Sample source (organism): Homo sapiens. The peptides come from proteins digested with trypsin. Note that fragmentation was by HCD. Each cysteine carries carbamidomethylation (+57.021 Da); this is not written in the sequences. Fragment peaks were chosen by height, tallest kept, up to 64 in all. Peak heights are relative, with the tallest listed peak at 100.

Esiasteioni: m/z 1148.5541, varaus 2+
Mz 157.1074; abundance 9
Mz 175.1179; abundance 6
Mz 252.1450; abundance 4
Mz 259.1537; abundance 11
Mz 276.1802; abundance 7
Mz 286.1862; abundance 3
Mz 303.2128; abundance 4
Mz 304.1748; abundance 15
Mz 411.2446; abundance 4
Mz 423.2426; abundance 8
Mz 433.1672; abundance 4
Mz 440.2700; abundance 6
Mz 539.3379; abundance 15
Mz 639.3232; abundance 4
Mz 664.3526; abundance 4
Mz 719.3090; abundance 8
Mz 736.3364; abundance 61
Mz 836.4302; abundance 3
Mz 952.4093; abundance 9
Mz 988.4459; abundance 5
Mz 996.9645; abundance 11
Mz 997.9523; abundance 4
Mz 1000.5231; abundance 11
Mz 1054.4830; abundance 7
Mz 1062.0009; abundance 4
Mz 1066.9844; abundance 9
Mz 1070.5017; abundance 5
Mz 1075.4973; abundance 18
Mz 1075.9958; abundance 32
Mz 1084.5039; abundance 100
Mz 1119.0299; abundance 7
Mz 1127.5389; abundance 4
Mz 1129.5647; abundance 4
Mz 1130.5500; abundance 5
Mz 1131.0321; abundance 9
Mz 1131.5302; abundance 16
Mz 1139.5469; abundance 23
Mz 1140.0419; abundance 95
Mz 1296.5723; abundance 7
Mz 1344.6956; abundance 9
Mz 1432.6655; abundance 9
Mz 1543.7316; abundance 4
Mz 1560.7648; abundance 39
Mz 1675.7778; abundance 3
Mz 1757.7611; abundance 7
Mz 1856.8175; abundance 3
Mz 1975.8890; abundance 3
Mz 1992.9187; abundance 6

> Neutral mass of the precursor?
Computed: 2295.094 Da. Method: (m/z − 1.00728) × 2.

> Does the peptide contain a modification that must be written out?
No, none to report.

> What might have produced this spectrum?
1) RFPGYDSESKEFNAEVHRK [0.99]

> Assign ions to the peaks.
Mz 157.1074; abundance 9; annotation none
Mz 175.1179; abundance 6; annotation none
Mz 252.1450; abundance 4; annotation none
Mz 259.1537; abundance 11; annotation none
Mz 276.1802; abundance 7; annotation a2
Mz 286.1862; abundance 3; annotation y2-NH3
Mz 303.2128; abundance 4; annotation y2
Mz 304.1748; abundance 15; annotation b2
Mz 411.2446; abundance 4; annotation none
Mz 423.2426; abundance 8; annotation y3-NH3
Mz 433.1672; abundance 4; annotation PGYD internal
Mz 440.2700; abundance 6; annotation y3
Mz 539.3379; abundance 15; annotation y4
Mz 639.3232; abundance 4; annotation none
Mz 664.3526; abundance 4; annotation none
Mz 719.3090; abundance 8; annotation b6-NH3
Mz 736.3364; abundance 61; annotation b6
Mz 836.4302; abundance 3; annotation y7-NH3
Mz 952.4093; abundance 9; annotation b8
Mz 988.4459; abundance 5; annotation b17-H2O++
Mz 996.9645; abundance 11; annotation y17++
Mz 997.9523; abundance 4; annotation none
Mz 1000.5231; abundance 11; annotation y8
Mz 1054.4830; abundance 7; annotation none
Mz 1062.0009; abundance 4; annotation none
Mz 1066.9844; abundance 9; annotation b18-NH3++
Mz 1070.5017; abundance 5; annotation y18++
Mz 1075.4973; abundance 18; annotation b18++
Mz 1075.9958; abundance 32; annotation b18++ isotope
Mz 1084.5039; abundance 100; annotation none
Mz 1119.0299; abundance 7; annotation none
Mz 1127.5389; abundance 4; annotation none
Mz 1129.5647; abundance 4; annotation y9
Mz 1130.5500; abundance 5; annotation none
Mz 1131.0321; abundance 9; annotation none
Mz 1131.5302; abundance 16; annotation none
Mz 1139.5469; abundance 23; annotation precursor-H2O++
Mz 1140.0419; abundance 95; annotation precursor-NH3++
Mz 1296.5723; abundance 7; annotation b11
Mz 1344.6956; abundance 9; annotation y11
Mz 1432.6655; abundance 9; annotation none
Mz 1543.7316; abundance 4; annotation y13-NH3
Mz 1560.7648; abundance 39; annotation y13
Mz 1675.7778; abundance 3; annotation y14
Mz 1757.7611; abundance 7; annotation b15
Mz 1856.8175; abundance 3; annotation b16
Mz 1975.8890; abundance 3; annotation b17-H2O
Mz 1992.9187; abundance 6; annotation y17

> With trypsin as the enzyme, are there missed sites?
3 missed, following R1, K10 and R18.